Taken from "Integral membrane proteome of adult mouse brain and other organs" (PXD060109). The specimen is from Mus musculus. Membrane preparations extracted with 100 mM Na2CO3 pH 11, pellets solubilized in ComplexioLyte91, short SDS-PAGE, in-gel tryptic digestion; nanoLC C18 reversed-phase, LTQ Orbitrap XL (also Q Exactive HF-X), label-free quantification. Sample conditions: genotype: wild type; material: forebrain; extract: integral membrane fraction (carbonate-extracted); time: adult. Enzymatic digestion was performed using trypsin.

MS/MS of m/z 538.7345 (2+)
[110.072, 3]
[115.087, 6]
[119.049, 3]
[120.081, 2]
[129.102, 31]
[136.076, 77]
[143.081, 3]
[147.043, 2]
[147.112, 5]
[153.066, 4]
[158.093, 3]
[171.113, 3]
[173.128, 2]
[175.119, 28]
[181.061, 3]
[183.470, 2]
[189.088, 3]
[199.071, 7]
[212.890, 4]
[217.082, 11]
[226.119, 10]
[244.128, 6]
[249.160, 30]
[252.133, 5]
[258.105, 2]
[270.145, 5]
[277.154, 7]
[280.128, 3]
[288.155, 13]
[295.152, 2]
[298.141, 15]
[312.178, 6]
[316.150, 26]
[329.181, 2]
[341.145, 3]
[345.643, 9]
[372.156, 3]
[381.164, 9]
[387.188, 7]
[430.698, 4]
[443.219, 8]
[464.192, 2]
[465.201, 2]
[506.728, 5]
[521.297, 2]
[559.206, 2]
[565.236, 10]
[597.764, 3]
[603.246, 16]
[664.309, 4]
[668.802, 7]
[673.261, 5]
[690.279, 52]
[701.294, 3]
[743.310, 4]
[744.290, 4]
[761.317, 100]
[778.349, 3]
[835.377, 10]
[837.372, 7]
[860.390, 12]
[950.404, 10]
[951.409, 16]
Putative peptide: (fo)-STVASC(cam)MHR (0.80) / S(fo)TVASC(cam)MHR (0.05)
The peaks do not settle the modification site.
Protein: Calcium/calmodulin-dependent protein kinase type II subunit alpha (Camk2a, P11798) | Observed mass: 1075.454 Da
Interpreted peaks under the best match:
[110.072, 3] <imm H>
[115.087, 6] <none>
[119.049, 3] <none>
[120.081, 2] <none>
[129.102, 31] <none>
[136.076, 77] <none>
[143.081, 3] <none>
[147.043, 2] <none>
[147.112, 5] <none>
[153.066, 4] <none>
[158.093, 3] <y1-17>
[171.113, 3] <VA internal>
[173.128, 2] <none>
[175.119, 28] <y1>
[181.061, 3] <none>
[183.470, 2] <none>
[189.088, 3] <a2>
[199.071, 7] <b2-18>
[212.890, 4] <none>
[217.082, 11] <b2>
[226.119, 10] <none>
[244.128, 6] <none>
[249.160, 30] <none>
[252.133, 5] <none>
[258.105, 2] <none>
[270.145, 5] <none>
[277.154, 7] <none>
[280.128, 3] <none>
[288.155, 13] <a3>
[295.152, 2] <y2-17>
[298.141, 15] <b3-18>
[312.178, 6] <y2>
[316.150, 26] <b3>
[329.181, 2] <none>
[341.145, 3] <none>
[345.643, 9] <y5(2+)>
[372.156, 3] <y6-18(2+)>
[381.164, 9] <y6(2+)>
[387.188, 7] <b4>
[430.698, 4] <y7(2+)>
[443.219, 8] <y3>
[464.192, 2] <none>
[465.201, 2] <none>
[506.728, 5] <none>
[521.297, 2] <none>
[559.206, 2] <none>
[565.236, 10] <none>
[597.764, 3] <none>
[603.246, 16] <y4>
[664.309, 4] <none>
[668.802, 7] <none>
[673.261, 5] <y5-17>
[690.279, 52] <y5>
[701.294, 3] <none>
[743.310, 4] <y6-18>
[744.290, 4] <y6-17>
[761.317, 100] <y6>
[778.349, 3] <none>
[835.377, 10] <none>
[837.372, 7] <none>
[860.390, 12] <y7>
[950.404, 10] <none>
[951.409, 16] <none>